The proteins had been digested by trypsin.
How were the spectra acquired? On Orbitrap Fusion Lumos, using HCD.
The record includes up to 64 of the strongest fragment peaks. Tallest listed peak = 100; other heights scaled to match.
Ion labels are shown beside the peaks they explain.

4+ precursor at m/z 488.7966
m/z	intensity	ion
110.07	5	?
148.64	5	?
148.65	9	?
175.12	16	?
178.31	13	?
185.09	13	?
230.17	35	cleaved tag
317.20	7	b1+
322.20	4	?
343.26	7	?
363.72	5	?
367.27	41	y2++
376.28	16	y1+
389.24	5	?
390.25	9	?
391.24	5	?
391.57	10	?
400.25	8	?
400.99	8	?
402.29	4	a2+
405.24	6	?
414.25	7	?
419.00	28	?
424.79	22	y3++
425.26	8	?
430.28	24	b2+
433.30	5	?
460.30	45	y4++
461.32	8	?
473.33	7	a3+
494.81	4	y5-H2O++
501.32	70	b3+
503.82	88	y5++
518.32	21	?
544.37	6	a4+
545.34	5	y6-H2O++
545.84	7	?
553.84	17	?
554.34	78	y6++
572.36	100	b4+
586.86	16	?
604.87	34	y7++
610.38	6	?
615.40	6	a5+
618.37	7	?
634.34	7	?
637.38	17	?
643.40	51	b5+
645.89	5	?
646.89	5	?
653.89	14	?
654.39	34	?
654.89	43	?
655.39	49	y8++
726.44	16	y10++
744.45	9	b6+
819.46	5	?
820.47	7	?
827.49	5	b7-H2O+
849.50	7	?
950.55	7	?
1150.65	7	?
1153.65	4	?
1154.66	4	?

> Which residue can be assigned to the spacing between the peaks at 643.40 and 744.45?
The observed gap, 101.05, agrees with the residue mass of threonine (T), 101.05.

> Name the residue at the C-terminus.
K, lysine.

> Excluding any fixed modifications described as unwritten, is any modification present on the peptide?
Yes, report a TMT 6/10/11-plex tag on the N-terminus, a TMT 6/10/11-plex tag on K12 and a TMT 6/10/11-plex tag on K13.

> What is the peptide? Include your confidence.
(tmt)-SLAAATTTSADK(tmt)K(tmt)
Chance of being right: 99%
Not ruled out: none close

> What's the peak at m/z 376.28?
That peak, m/z 376.28, is y1+: the last residue (K), charge 1+.